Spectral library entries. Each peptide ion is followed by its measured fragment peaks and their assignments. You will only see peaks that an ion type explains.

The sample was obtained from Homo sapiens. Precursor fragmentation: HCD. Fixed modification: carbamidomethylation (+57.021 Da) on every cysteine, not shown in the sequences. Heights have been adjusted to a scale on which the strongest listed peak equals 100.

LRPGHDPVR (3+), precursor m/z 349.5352
110.0721 21 Imm-H
158.0936 2 y1-NH3+
169.1342 5 PV-CO internal
175.1198 29 y1+
186.1248 9 y3++
197.1298 3 PV internal
253.0954 4 HD internal
253.1669 27 b2-NH3+
257.1629 2 y2-NH3+
270.1935 13 b2+
274.1891 7 y2+
281.1677 23 b5++
292.1409 2 PGH internal
312.1676 4 y5++
329.6759 4 b6-H2O++
338.6812 25 b6++
340.6778 1 y6++
353.2319 4 y3-H2O+
354.2137 7 y3-NH3+
371.2415 100 y3+
389.2057 4 y7++
396.2739 4 a4+
407.1690 12 PGHD internal
424.2681 18 b4+
469.2401 2 y4-NH3+
486.2688 17 y4+
533.3339 3 a5+
561.3275 5 b5+
676.3486 4 b6+
680.3496 1 y6+
Certainty: 0.99

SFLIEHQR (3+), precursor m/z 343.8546
110.0722 4 Imm-H
120.0814 29 Imm-F
175.1190 10 y1+
199.1813 39 LI-CO internal
207.1133 100 a2+
220.6216 7 y3++
227.1760 11 LI internal
233.1648 11 FL-CO internal
235.1085 8 b2+
261.1599 4 FL internal
276.1391 9 y4-H2O++
285.1428 3 y4++
303.1781 12 y2+
341.6855 24 y5++
398.2278 31 y6++
440.2378 35 y3+
471.7632 2 y7++
551.2692 8 y4-H2O+
552.2539 2 y4-NH3+
569.2811 80 y4+
682.3643 34 y5+
Certainty: 0.99